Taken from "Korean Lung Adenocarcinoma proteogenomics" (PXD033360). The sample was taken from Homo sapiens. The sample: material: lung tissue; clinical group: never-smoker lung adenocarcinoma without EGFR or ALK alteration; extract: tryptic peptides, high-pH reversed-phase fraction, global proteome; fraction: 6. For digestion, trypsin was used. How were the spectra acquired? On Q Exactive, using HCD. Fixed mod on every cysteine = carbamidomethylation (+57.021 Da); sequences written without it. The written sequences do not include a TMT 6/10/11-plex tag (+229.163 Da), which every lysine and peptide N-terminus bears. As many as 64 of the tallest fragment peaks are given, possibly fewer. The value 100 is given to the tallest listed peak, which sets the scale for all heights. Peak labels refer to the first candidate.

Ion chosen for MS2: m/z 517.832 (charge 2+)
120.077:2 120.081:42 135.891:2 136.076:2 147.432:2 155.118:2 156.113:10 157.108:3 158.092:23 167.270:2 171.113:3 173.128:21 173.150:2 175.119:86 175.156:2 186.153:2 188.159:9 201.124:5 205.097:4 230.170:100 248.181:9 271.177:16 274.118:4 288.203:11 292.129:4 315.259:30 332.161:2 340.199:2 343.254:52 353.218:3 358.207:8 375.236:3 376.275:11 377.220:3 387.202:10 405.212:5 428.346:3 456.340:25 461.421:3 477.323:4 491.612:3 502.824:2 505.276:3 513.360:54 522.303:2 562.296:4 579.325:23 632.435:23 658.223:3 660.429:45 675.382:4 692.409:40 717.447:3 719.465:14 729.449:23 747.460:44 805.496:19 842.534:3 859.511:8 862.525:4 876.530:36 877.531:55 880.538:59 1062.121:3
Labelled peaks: 120.081 = F immonium | 157.108 = y1-H2O | 158.092 = y1-NH3 | 171.113 = int. IG | 173.128 = int. SI-CO | 175.119 = y1 | 201.124 = int. SI | 205.097 = int. GF | 230.170 = whole tag | 271.177 = y2-NH3 | 274.118 = int. GFS-H2O | 288.203 = y2 | 292.129 = int. GFS | 315.259 = a1 | 343.254 = b1 | 358.207 = y3-NH3 | 375.236 = y3 | 405.212 = int. IGFS | 428.346 = a2 | 456.340 = b2 | 505.276 = y4-NH3 | 513.360 = b3 | 522.303 = y4 | 562.296 = y5-NH3 | 579.325 = y5 | 632.435 = a4 | 660.429 = b4 | 675.382 = y6-NH3 | 692.409 = y6 | 719.465 = a5 | 729.449 = b5-H2O | 747.460 = b5 | 842.534 = b6-H2O
Likeliest peptide: LIGFSIR
Probability: 99%
Calculated mass: 1033.6487 Da
Explained intensity: 72%
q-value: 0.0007
Protein match: Dedicator of cytokinesis protein 2 (DOCK2, Q92608)
Protein positions: 1065-1071
Taxon: Homo sapiens